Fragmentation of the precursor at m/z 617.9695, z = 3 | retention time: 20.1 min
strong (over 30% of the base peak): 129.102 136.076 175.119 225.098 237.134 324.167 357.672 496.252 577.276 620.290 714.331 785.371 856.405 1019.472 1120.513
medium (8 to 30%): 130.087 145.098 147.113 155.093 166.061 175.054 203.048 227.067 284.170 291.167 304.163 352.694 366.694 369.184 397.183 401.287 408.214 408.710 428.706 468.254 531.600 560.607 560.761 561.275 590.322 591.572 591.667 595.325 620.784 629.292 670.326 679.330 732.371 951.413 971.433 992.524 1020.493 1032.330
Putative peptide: ATSHVVHTYAAHC[Carbamidomethyl]IER
Estimated probability: 0.99
Mods: carbamidomethylation on C13; Elemental formula: C79H122N26O24S; Calculated monoisotopic mass: 1850.8846 Da; Mass error: +1.1 ppm; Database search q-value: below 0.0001; Organism: Dreissena polymorpha; Stretches of unproven order: A1-T2, C13-I14
Matched peaks:
- Y immonium, 136.08
- a2, 145.10
- y1, 175.12
- int. SH, 225.10
- int. HV, 237.13
- y2, 304.16
- int. SHV, 324.17
- y5++, 357.67
- b7++, 366.69
- b4, 397.18
- b8-H2O++, 408.21
- y7++, 428.71
- a5, 468.25
- b5, 496.25
- y13+++, 531.60
- y14+++, 560.61
- y9++, 560.76
- y4, 577.28
- b6, 595.33
- y10-H2O++, 620.29
- y10-NH3++, 620.78
- y10++, 629.29
- y11-NH3++, 670.33
- y5, 714.33
- b7, 732.37
- y6, 785.37
- y7, 856.41
- y8, 1019.47
- y9, 1120.51

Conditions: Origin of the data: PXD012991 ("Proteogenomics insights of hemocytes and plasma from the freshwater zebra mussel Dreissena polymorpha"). The material is from Dreissena polymorpha. Digest: trypsin. Mass spectrometer: Q Exactive.